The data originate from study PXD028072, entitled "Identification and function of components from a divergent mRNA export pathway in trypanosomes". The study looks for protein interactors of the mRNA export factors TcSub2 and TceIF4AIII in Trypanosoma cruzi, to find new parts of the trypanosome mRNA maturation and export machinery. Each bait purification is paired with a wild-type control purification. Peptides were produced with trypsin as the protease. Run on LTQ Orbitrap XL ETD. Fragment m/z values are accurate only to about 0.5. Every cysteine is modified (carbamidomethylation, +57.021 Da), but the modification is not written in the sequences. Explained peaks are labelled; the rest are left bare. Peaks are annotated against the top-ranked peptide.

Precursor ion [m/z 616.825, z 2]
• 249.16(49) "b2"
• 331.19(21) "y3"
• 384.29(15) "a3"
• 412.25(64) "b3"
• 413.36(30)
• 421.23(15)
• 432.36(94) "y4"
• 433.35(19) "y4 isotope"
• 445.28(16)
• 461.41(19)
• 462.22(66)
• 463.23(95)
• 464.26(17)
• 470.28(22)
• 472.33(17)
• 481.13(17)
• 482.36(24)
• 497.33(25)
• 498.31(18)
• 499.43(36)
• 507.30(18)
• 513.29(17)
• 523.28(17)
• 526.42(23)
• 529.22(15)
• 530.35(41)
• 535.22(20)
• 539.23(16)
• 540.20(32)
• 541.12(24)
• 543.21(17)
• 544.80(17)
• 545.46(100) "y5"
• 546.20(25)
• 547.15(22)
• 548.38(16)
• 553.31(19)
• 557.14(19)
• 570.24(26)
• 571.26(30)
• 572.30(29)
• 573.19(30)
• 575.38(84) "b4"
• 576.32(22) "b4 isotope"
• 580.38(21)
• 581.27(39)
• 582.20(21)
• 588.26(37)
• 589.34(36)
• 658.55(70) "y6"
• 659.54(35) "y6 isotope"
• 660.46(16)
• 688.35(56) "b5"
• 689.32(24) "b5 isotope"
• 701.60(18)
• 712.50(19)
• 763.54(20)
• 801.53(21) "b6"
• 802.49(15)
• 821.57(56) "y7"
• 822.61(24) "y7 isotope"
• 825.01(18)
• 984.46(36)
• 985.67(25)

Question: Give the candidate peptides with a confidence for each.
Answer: (pyro)-QHYYLLTVGR (confident)

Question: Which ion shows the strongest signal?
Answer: The ion observed at m/z 545.46 is y5. It represents the last 5 residues (LTVGR), charge 1+.

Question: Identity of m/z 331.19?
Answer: m/z 331.19 is identified as y3, representing the last 3 residues (VGR), charge 1+.

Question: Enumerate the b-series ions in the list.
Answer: b2, b3, b4, b5 and b6.

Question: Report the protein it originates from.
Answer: RNA helicase (DED1, V5BCZ2), residues 166 to 175.